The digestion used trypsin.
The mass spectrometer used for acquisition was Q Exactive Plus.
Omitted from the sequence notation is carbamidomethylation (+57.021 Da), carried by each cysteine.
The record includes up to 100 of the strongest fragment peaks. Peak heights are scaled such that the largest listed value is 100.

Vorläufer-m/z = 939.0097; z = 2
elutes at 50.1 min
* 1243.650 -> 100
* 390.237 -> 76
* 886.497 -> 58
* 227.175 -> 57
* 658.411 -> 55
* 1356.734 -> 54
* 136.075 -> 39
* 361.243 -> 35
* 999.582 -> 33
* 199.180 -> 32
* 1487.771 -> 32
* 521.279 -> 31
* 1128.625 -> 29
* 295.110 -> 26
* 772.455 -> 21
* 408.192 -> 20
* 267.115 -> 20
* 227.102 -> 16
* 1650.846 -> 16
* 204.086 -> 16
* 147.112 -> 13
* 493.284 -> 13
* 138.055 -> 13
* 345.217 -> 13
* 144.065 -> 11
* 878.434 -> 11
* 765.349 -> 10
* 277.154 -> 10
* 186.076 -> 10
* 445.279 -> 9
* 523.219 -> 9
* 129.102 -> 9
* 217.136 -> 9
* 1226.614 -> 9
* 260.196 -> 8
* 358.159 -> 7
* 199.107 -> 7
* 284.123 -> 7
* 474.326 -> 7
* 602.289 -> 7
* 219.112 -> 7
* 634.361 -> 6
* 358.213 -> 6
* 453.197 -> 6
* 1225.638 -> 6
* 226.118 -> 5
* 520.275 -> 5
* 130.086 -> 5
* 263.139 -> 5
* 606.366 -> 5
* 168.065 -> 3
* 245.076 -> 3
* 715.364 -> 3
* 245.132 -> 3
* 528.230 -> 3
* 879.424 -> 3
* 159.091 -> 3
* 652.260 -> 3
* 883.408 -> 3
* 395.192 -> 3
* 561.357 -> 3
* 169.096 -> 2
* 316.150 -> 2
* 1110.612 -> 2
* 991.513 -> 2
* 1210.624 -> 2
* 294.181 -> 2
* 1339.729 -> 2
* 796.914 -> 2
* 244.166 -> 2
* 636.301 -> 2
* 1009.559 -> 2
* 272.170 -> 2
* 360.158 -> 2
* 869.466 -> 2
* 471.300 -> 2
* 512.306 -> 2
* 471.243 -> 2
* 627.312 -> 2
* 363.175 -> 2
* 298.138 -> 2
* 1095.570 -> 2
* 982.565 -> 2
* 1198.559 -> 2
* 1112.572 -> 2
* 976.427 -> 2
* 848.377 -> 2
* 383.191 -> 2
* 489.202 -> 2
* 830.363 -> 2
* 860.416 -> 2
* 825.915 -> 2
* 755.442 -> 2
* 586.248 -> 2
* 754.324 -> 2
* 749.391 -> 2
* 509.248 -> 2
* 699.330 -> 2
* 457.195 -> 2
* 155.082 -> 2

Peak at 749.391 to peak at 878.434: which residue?
The gap comes to 129.043. The residue that fits is glutamate (E), residue mass 129.043.

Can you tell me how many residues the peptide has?
It contains 16 residues.

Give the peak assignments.
mz,ion
147.112,y1
260.196,y2
361.243,y3
474.326,y4
561.357,y5
658.411,y6
772.455,y7
886.497,y8
999.582,y9
1128.625,y10
1243.650,y11
1356.734,y12
1487.771,y13
1650.846,y14
825.915,y14++
227.175,b2
390.237,b3
521.279,b4
634.361,b5
749.391,b6
878.434,b7
991.513,b8
129.102,y1-H2O
130.086,y1-NH3
869.466,y8-NH3
1110.612,y10-H2O
1225.638,y11-H2O
1226.614,y11-NH3
860.416,b7-H2O
199.180,a2
493.284,a4
606.366,a5
217.136,MI-CO internal
245.076,DE internal
245.132,MI internal
267.115,YM-CO internal
277.154,LY internal
295.110,YM internal
358.159,IDE internal
360.158,MID internal
408.192,LYM internal
471.243,IDEI internal
489.202,MIDE internal
512.306,PSITL internal
523.219,YMID internal
136.075,imm. Y

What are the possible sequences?
LLYMIDEINNPSITLK [high]

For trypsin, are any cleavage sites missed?
No.

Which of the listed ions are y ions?
y1, y2, y3, y4, y5, y6, y7, y8, y9, y10, y11, y12, y13 and y14.

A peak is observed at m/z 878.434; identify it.
mz=878.434; ion=b7; description=the first 7 residues (LLYMIDE), charge 1+